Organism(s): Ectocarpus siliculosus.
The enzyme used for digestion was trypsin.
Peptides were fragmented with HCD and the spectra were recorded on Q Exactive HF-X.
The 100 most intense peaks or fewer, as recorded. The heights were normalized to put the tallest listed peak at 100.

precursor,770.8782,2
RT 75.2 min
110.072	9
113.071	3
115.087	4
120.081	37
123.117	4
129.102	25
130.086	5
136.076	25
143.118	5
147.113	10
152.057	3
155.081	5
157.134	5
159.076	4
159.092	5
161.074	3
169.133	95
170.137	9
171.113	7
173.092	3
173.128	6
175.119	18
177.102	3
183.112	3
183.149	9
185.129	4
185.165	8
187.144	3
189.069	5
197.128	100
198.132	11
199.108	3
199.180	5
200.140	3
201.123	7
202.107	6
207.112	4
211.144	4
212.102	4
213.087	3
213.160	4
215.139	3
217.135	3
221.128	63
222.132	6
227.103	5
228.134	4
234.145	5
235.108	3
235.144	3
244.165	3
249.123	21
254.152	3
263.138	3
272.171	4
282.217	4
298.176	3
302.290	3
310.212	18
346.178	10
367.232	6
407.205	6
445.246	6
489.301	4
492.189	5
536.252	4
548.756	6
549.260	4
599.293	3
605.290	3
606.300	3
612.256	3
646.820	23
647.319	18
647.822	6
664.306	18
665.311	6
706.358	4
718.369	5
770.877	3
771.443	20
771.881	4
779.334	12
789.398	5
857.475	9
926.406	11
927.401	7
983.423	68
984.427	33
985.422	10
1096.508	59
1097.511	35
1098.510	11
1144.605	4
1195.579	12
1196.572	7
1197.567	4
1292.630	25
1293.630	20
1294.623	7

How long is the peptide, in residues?
Peptide length = 13 residues.

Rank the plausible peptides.
TFPVIGFDQETMR
Confidence: very high, 99%

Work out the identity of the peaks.
120.081 (immonium F) | 143.118 (IG-CO internal) | 169.133 (PV-CO internal) | 170.137 (PV-CO internal 13C) | 171.113 (IG internal) | 175.119 (y1) | 185.165 (VI-CO internal) | 197.128 (PV internal) | 198.132 (PV internal 13C) | 213.160 (VI internal) | 221.128 (a2) | 222.132 (a2 13C) | 249.123 (b2) | 310.212 (PVI internal) | 346.178 (b3) | 367.232 (PVIG internal) | 407.205 (y3) | 445.246 (b4) | 536.252 (y4) | 548.756 (y9 2+) | 549.260 (y9 2+ 13C) | 646.820 (y11 2+) | 647.319 (y11 2+ 13C) | 647.822 (y11 2+ 13C2) | 664.306 (y5) | 665.311 (y5 13C) | 770.877 (prec 2+) | 779.334 (y6) | 926.406 (y7) | 927.401 (y7 13C) | 983.423 (y8) | 984.427 (y8 13C) | 1096.508 (y9) | 1097.511 (y9 13C) | 1098.510 (y9 13C2) | 1195.579 (y10) | 1196.572 (y10 13C) | 1197.567 (y10 13C2) | 1292.630 (y11) | 1293.630 (y11 13C) | 1294.623 (y11 13C2)